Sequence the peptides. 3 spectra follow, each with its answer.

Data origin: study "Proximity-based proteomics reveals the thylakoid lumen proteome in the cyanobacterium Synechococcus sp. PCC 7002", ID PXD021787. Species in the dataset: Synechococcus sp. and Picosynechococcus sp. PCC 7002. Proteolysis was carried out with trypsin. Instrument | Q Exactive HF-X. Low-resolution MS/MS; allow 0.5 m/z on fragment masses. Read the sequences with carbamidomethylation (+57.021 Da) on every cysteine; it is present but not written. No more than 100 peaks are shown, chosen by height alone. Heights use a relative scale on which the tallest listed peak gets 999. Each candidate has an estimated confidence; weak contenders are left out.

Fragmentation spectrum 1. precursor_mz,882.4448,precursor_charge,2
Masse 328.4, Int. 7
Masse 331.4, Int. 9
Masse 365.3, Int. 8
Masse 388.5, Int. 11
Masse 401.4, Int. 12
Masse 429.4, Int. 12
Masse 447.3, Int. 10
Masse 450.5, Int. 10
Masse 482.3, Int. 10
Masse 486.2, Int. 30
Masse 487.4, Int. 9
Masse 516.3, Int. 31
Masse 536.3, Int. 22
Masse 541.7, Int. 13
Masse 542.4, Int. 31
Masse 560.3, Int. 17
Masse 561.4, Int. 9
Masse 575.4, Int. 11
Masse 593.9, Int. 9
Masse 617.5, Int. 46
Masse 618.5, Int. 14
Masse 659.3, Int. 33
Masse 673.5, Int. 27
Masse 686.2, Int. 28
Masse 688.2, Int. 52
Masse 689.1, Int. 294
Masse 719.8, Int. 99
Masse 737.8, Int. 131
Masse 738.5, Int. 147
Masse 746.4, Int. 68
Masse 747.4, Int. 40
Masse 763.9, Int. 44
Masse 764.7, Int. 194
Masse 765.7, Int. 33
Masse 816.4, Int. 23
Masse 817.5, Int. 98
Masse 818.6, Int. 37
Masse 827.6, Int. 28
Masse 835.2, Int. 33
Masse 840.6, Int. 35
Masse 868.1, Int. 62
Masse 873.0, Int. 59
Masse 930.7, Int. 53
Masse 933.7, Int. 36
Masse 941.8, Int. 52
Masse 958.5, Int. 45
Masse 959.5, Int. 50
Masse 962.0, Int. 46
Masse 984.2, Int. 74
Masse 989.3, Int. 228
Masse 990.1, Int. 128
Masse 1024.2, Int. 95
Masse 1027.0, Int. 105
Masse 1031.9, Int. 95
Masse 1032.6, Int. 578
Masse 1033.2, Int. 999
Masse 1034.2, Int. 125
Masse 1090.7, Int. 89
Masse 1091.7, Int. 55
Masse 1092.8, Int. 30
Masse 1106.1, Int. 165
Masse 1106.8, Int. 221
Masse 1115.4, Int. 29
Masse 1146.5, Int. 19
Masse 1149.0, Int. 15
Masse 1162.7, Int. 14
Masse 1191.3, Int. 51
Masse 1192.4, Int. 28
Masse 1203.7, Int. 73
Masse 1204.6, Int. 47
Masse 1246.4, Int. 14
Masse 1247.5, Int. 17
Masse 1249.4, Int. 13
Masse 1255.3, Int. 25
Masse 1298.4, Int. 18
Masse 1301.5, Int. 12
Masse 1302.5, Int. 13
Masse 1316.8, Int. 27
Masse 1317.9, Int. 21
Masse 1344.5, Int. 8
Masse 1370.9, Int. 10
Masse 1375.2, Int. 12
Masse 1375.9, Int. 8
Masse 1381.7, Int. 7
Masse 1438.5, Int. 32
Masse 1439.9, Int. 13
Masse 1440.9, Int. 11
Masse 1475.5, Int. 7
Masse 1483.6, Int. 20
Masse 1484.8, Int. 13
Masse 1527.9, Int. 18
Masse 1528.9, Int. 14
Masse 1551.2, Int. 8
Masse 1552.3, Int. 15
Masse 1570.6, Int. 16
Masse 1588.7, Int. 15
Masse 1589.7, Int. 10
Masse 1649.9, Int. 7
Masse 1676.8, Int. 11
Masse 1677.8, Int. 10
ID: EMADILCIAETDIIR as its M+1 isotope
How sure: good, 90%
Peak assignments:
y4 516.3
b5-H2O 542.4
y5 617.5
y5 isotope 618.5
b6 673.5
y6 746.4
y6 isotope 747.4
b7-NH3 816.4
y7 817.5
y7 isotope 818.6
prec-H2O++ 873.0
y8 930.7
y9 1090.7
y9 isotope 1091.7
y10 1203.7
y10 isotope 1204.6
y11 1316.8
y11 isotope 1317.9

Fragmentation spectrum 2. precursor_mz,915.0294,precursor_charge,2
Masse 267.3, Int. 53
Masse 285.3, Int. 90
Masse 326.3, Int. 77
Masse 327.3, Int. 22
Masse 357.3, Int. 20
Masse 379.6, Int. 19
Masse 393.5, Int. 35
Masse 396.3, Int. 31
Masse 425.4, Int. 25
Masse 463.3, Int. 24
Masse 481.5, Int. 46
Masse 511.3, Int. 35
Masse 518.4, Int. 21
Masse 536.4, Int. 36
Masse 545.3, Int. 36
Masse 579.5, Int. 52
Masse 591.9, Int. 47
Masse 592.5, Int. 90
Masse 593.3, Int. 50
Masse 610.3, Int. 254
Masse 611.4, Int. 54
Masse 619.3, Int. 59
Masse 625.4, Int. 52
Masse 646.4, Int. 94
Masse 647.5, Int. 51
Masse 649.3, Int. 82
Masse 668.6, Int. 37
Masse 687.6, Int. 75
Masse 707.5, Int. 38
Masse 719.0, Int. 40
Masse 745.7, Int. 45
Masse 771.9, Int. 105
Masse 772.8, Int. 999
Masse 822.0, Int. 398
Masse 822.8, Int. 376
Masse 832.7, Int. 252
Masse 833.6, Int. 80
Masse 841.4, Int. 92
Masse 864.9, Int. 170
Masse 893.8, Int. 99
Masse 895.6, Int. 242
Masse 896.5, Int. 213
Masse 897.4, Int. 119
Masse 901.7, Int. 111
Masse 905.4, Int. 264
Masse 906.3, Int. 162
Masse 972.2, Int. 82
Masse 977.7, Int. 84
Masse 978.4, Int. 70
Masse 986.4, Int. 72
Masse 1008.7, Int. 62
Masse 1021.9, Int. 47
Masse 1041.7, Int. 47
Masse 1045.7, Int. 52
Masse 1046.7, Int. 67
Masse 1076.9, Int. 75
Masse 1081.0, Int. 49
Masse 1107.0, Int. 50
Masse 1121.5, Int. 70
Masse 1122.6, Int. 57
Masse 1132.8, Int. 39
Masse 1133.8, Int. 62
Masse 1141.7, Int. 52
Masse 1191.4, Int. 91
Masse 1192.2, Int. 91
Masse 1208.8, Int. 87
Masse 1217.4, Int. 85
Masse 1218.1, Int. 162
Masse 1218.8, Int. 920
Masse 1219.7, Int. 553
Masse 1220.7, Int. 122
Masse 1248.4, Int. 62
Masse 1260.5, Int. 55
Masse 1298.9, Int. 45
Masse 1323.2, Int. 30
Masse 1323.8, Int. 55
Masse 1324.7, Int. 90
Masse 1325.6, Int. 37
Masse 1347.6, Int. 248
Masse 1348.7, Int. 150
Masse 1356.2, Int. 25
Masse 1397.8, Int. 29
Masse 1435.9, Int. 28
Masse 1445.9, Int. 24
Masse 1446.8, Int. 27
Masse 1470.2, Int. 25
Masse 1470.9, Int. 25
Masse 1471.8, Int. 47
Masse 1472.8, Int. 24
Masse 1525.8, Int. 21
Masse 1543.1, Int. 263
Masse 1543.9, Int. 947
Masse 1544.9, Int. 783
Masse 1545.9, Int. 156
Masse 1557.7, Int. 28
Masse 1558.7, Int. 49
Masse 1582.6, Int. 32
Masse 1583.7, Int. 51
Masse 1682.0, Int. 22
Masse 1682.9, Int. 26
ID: GKVPVEPLLSTQWFVK as its M+1 isotope
How sure: good, 90%
Peak assignments:
b3-H2O 267.3
b3 285.3
b5-H2O 463.3
b5 481.5
y4 579.5
b6-H2O 592.5
b6 610.3
b6 isotope 611.4
y13++ 772.8
y14++ 822.0
b15++ 841.4
y7 895.6
prec-H2O++ 905.4
y8 1008.7
y10 1218.8
y10 isotope 1219.7
y11 1347.6
y11 isotope 1348.7
b13 1435.9
y12 1446.8
y13-H2O 1525.8
y13 1543.9
y13 isotope 1544.9
b15 1682.0
b15 isotope 1682.9

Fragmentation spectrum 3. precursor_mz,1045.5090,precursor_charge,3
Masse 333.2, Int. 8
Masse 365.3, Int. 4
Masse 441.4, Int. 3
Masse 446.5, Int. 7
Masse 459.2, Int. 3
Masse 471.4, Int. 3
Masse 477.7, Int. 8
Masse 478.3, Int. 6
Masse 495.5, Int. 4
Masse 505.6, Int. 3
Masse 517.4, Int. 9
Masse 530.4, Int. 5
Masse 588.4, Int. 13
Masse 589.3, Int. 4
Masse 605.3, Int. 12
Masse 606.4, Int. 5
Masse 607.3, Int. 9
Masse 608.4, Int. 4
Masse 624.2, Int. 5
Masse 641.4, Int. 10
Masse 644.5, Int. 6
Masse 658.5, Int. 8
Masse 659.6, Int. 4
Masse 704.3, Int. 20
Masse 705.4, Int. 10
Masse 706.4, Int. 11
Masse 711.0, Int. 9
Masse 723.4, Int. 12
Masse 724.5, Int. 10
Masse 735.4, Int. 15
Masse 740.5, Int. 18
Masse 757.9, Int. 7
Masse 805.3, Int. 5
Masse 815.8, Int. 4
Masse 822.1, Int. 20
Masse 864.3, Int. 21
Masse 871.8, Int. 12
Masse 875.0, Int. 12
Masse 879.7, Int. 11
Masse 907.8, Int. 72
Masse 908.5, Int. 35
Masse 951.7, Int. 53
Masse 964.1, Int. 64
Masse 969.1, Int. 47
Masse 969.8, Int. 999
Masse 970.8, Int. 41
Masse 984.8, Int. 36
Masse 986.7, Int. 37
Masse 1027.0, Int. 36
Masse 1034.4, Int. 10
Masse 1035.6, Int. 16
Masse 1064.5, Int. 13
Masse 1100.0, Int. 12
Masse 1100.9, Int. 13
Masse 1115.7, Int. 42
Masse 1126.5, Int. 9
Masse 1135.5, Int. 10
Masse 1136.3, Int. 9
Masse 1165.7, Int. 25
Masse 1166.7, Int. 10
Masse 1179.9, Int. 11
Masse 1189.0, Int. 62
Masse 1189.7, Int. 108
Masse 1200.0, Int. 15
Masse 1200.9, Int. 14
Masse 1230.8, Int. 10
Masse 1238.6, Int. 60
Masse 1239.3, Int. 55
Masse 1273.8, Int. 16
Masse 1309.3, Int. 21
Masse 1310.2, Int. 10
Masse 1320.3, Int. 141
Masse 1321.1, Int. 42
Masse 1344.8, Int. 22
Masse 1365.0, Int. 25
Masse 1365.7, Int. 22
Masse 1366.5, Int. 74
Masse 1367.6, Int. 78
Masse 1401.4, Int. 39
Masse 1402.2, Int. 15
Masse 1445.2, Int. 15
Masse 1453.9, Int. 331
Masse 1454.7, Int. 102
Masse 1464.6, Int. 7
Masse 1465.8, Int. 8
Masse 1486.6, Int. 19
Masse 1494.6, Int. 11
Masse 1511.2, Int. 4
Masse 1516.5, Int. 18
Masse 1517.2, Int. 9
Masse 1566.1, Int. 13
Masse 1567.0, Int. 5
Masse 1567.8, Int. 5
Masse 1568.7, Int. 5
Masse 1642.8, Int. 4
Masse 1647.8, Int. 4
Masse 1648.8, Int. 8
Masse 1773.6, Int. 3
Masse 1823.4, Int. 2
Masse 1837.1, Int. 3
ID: INPGLYVFEQASGDRTGYTEAEFAAIGEK as its M+1 isotope
How sure: firm, 99%
Peak assignments:
y15++ 822.1
y8 864.3
y17++ 907.8
y18++ 951.7
y27+++ 969.8
b18++ 984.8
y21++ 1115.7
y11 1165.7
y11 isotope 1166.7
y22++ 1189.0
y23++ 1238.6
b24++ 1309.3
y24++ 1320.3
b25++ 1344.8
b26++ 1401.4
y27++ 1453.9